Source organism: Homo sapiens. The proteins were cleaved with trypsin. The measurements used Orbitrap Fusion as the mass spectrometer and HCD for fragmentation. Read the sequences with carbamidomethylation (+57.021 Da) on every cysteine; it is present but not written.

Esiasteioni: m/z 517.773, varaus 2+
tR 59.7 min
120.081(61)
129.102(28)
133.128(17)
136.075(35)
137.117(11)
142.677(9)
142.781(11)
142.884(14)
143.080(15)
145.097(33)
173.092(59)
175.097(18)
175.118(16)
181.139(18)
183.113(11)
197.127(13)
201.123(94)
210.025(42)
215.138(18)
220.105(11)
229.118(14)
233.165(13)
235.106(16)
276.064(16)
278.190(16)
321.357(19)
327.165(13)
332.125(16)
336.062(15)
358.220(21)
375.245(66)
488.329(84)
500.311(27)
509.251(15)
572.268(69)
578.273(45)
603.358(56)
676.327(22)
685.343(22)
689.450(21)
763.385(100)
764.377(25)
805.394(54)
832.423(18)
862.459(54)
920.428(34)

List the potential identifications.
TAVCDIPPR(+6.02)
Confidence: near certain

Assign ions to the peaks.
- 763.385: y6
- 488.329: y4
- 375.245: y3
- 173.092: b2
- 603.358: y5
- 862.459: y7
- 145.097: a2
- 358.220: y3-NH3
- 181.139: y1
- 278.190: y2

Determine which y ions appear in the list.
y1, y2, y3, y4, y5, y6 and y7.